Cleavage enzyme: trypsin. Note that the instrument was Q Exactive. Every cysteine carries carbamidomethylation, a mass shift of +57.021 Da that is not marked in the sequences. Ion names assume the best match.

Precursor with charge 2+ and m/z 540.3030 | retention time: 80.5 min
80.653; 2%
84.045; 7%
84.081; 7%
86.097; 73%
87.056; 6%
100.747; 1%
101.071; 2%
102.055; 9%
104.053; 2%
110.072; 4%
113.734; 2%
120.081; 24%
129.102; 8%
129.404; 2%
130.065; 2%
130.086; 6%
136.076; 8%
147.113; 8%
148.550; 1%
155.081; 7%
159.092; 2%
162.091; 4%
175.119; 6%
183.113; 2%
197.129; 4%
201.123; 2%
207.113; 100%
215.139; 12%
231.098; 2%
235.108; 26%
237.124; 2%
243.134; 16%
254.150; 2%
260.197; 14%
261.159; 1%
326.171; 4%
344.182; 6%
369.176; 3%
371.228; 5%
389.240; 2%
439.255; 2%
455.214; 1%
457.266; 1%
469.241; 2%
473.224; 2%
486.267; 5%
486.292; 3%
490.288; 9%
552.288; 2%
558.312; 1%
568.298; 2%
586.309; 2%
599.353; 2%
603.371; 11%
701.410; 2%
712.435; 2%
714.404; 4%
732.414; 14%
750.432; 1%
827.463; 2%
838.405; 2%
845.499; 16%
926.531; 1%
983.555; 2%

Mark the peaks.
147.113 -> y1 | 260.197 -> y2 | 389.240 -> y3 | 490.288 -> y4 | 603.371 -> y5 | 732.414 -> y6 | 845.499 -> y7 | 235.108 -> b2 | 129.102 -> y1-H2O | 130.086 -> y1-NH3 | 371.228 -> y3-H2O | 714.404 -> y6-H2O | 207.113 -> a2 | 197.129 -> int. LT-H2O | 215.139 -> int. LT | 231.098 -> int. TE | 243.134 -> int. LE | 261.159 -> int. FL | 326.171 -> int. ELT-H2O | 344.182 -> int. ELT | 457.266 -> int. LELT | 473.224 -> int. ELTE | 84.045 -> imm E-H2O | 84.081 -> imm K-NH3 | 86.097 -> imm L/I | 102.055 -> imm E | 120.081 -> imm F

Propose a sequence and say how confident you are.
SFLELTELK (0.99)

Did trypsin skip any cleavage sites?
No.